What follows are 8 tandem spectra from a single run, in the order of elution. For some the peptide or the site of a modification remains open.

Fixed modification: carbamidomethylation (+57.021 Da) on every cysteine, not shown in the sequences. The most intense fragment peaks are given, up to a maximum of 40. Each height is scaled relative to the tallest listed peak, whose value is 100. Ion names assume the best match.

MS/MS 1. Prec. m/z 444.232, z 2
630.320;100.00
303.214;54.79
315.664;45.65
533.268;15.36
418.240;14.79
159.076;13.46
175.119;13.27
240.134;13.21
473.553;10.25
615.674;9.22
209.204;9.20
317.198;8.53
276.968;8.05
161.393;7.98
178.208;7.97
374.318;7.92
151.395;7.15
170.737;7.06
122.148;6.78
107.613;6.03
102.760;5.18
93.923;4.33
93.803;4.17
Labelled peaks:
175.12 y1 +R
303.21 y2 +K
418.24 y3 +D
533.27 y4 +D
630.32 y5 +P
315.66 y5^2
159.08 b2 +AS
240.13 b3-H2O
Shortlist: {"ASVPDDKR": "99%"}
Elemental formula: C36H62N12O14
Calculated monoisotopic mass: 886.4508 Da

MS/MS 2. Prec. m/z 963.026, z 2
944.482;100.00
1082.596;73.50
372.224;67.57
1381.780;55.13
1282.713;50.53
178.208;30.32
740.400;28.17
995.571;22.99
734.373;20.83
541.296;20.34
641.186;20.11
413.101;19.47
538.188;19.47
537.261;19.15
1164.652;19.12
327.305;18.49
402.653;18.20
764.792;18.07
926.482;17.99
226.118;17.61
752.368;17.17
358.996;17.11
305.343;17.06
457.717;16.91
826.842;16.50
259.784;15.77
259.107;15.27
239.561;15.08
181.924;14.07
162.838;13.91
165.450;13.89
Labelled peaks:
740.40 y7
995.57 y10 +LAA
1082.60 y11 +S
1282.71 y13 +TV
1381.78 y14 +V
Shortlist: {"TASNGIVTVSLAAGNHTIAK": "90%"}
Elemental formula: C82H141N25O28
Calculated monoisotopic mass: 1924.0378 Da

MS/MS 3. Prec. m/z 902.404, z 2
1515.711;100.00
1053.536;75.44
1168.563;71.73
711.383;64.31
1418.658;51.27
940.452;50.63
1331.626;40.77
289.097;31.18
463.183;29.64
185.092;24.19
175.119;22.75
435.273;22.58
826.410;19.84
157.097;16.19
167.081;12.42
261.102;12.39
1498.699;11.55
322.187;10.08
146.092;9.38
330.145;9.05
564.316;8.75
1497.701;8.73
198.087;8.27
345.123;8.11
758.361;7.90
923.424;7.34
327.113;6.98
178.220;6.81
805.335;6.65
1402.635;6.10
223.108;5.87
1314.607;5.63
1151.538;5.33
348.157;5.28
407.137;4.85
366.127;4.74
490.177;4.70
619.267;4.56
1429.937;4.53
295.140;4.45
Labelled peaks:
175.12 y1 +R
322.19 y2 +F
435.27 y3 +L
564.32 y4 +E
711.38 y5 +F
826.41 y6 +D
940.45 y7 +N
1053.54 y8 +L
1168.56 y9 +D
1331.63 y10 +Y
1418.66 y11 +S
1515.71 y12 +P
758.36 y12^2
289.10 b3 +GAC
923.42 y7-NH3
1151.54 y9-NH3
1314.61 y10-NH3
1497.70 y12-H2O
261.10 a3
157.10 int(PS-CO)
167.08 int(PS-H2O)
185.09 int(PS)
327.11 int(CPS-H2O)
330.15 int(PSY-H2O)
345.12 int(CPS)
348.16 int(PSY)
366.13 int(SYD)
463.18 int(PSYD)
1498.70 y12-H2O iso1
Shortlist: {"GACPSYDLNDFELFR": "99%"}
Elemental formula: C80H114N20O26S
Calculated monoisotopic mass: 1802.7934 Da

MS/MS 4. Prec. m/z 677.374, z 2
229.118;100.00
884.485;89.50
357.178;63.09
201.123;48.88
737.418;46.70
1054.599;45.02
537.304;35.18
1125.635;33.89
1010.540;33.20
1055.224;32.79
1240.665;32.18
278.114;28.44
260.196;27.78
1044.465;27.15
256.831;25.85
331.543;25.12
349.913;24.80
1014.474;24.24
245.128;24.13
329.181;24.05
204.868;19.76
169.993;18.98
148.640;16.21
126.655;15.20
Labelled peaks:
260.20 y2 +IK
537.30 y4 +YN
737.42 y6 +SL
884.49 y7 +F
1054.60 y9 +GL
1125.64 y10 +A
1240.67 y11 +D
229.12 b2 +ID
357.18 b4 +AG
201.12 a2
329.18 a4
278.11 int(YN)
Shortlist: {"IDAGLFSLYNIK": "99%"}
Elemental formula: C64H100N14O18
Calculated monoisotopic mass: 1352.7340 Da

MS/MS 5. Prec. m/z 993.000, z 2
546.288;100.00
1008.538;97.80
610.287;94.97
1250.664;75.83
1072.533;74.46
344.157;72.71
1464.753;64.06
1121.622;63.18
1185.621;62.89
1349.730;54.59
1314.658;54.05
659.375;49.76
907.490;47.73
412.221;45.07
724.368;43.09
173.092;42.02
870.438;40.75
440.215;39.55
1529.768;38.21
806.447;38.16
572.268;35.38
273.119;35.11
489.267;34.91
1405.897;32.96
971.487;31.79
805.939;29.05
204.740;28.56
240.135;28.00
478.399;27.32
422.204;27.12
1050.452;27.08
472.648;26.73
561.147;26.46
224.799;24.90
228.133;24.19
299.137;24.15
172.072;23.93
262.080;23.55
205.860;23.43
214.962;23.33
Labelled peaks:
610.29 y6
870.44 y8 +FL
971.49 y9 +T
1072.53 y10 +T
1185.62 y11 +I
1314.66 y12 +E
173.09 b2 +AT
344.16 b4 +GN
572.27 b6 +ID
489.27 y5-CH4SO
546.29 y6-CH4SO
659.38 y7-CH4SO
907.49 y9-CH4SO
1008.54 y10-CH4SO
1121.62 y11-CH4SO
1250.66 y12-CH4SO
1349.73 y13-CH4SO
1464.75 y14-CH4SO
440.22 b5-NH3
228.13 int(LGG)
273.12 int(TGN)
Shortlist: {"ATGNIDVEITTFLGGTM[+15.9949]TK": "99%"}
Elemental formula: C85H141N21O31S
Calculated monoisotopic mass: 1983.9823 Da

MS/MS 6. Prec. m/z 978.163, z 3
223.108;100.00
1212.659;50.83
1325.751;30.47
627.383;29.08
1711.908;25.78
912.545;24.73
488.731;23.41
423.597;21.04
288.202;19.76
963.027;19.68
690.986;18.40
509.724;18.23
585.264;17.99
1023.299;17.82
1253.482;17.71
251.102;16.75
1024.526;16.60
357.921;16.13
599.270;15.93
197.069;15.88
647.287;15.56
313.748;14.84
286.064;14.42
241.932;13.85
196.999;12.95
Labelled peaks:
288.20 y2 +LR
627.38 y5 +PIE
912.55 y8 +IAT
1212.66 y11 +GNE
1325.75 y12 +L
963.03 y17^2
251.10 b2 +SY
223.11 a2
Shortlist: {"SYEDASGALNITFTHLGNEIATPIELR": "90%"}
Elemental formula: C129H202N34O44
Calculated monoisotopic mass: 2931.4614 Da

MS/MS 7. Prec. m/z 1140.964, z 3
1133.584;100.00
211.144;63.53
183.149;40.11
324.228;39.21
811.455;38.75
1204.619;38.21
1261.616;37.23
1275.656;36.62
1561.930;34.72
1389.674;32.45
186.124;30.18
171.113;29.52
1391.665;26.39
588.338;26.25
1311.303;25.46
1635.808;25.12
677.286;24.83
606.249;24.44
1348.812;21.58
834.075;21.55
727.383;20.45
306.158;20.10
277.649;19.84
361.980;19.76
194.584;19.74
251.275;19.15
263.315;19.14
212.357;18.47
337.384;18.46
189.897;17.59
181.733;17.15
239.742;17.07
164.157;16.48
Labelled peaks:
588.34 y5
1133.58 y10
1204.62 y11 +A
1275.66 y12 +A
1561.93 b14
186.12 a2
324.23 int(PLI)
Shortlist: {"NVPLILTPLTKEEIPLVM[+15.9949]QAAPADVYAQIEK": "60%"}

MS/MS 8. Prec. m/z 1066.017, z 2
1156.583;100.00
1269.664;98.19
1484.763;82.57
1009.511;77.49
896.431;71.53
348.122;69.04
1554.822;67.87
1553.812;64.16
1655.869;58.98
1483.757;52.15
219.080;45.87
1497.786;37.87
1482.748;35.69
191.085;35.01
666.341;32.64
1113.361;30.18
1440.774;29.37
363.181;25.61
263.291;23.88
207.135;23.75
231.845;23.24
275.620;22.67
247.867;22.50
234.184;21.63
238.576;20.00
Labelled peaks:
363.18 y3 +GMR
666.34 y6 +GVF
896.43 y8 +TE
1009.51 y9 +I
1156.58 y10 +F
1269.66 y11 +L
1553.81 y15
219.08 b2 +M[+15.9949]A
348.12 b3 +E
191.09 a2
1554.82 y15 iso1
Shortlist: {"M[+15.9949]AEETGGGILFITEGVFGMR": "90%"}
Elemental formula: C93H147N23O30S2
Calculated monoisotopic mass: 2130.0126 Da

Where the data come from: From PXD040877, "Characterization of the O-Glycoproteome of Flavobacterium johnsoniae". The sample material stems from Flavobacterium johnsoniae UW101. Recorded for this sample: strain: UW101; extract: SDS-PAGE gel bands, trypsin digest. Proteins were subjected to digestion with trypsin. Instrument for these spectra: Orbitrap Fusion Lumos.